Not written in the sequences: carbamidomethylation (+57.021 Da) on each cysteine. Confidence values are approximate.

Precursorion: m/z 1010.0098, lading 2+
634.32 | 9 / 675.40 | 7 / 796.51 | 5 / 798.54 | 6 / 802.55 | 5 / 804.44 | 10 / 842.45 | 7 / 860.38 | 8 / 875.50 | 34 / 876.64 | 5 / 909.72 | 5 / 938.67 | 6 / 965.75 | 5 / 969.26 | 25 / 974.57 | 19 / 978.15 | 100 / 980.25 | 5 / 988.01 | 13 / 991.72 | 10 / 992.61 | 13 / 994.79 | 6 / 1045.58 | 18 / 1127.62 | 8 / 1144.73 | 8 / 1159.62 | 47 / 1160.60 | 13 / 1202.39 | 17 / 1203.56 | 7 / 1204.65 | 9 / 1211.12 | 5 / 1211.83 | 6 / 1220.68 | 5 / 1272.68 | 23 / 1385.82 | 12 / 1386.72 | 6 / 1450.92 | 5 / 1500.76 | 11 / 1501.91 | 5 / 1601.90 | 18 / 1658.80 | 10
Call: (+42.01)-M(+15.99)NKTDLVNAVAEQADLTK
Confidence: 85%
Modifications: acetylation on the N-terminus and oxidation on M1
Calculated monoisotopic mass: 2017.9990 Da
Precursor mass error: +3.0 ppm
Intensity explained: 36%
Bonds covered: 5 of 17
From protein: HU family DNA-binding protein (D7S40_03100, A0A641ABM2)
Peaks accounted for: y11 1159.62 | y8 875.50 | y9 or b8 974.57 | y10 or b9 1045.58 | y11 13C 1160.60 | y7 804.44 | b15 1658.80 | b10-17 1127.62 | b7 860.38 | b10 1144.73 | b7-18 842.45 | y6 675.40 | y8 13C 876.64

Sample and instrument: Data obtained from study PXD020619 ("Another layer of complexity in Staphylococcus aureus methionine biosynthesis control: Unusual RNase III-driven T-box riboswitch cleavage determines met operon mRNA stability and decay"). Species: Staphylococcus aureus subsp. aureus str. Newman. Conditions of this sample: strain: Newman; material: cells; medium: chemically defined medium without methionine; treatment: methionine addition after methionine deprivation; dose: 10 mM methionine; time: 60 min after methionine addition; method: Orbitrap Elite, label-free. The digestion used trypsin. These are CID spectra. The fragment scans are low resolution (about ±0.5 m/z).